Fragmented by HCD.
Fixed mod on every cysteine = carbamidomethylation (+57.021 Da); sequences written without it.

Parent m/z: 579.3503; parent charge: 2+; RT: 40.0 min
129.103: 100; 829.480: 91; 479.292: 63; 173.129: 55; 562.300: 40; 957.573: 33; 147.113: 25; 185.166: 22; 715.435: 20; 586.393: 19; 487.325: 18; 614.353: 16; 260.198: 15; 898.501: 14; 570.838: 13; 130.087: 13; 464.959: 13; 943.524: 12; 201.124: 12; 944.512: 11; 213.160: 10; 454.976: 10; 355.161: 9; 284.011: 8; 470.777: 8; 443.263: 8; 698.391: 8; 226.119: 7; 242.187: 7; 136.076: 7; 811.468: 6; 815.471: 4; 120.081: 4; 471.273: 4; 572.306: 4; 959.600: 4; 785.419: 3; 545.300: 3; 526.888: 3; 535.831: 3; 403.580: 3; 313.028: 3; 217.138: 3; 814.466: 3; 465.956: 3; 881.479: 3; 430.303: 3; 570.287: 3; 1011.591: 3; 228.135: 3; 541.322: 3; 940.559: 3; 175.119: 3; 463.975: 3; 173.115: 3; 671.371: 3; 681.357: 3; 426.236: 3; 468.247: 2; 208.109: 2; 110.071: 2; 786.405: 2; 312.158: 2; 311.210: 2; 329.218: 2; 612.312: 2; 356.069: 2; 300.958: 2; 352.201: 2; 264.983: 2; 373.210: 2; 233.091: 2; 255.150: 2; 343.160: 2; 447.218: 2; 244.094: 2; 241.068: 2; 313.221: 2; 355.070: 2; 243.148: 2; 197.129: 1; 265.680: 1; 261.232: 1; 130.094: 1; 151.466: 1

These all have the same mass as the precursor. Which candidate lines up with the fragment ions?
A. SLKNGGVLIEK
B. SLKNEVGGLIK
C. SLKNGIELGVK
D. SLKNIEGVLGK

B fits best. Looking at matched b and y ions, we get 10 for A, 18 for B, 10 for C and 10 for D.

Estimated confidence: 0.99
Explained peaks: y1-H2O at 129.103, y1-NH3 at 130.087, y1 at 147.113, a2 at 173.129, b2 at 201.124, internal GGL at 228.135, y2-H2O at 242.187, internal KN at 243.148, internal NE at 244.094, y2 at 260.198, b3-H2O at 311.210, b3 at 329.218, internal NEV at 343.160, b4-NH3 at 426.236, y4 at 430.303, b4 at 443.263, y9-NH3^2 at 470.777, y9^2 at 479.292, y5 at 487.325, y10^2 at 535.831, prec-NH3^2 at 570.838, b5 at 572.306, y6 at 586.393, b6 at 671.371, y7 at 715.435, b8 at 785.419, y8-H2O at 811.468, y8 at 829.480, b9-NH3 at 881.479, b9 at 898.501, y9-NH3 at 940.559, y9 at 957.573, b10 at 1011.591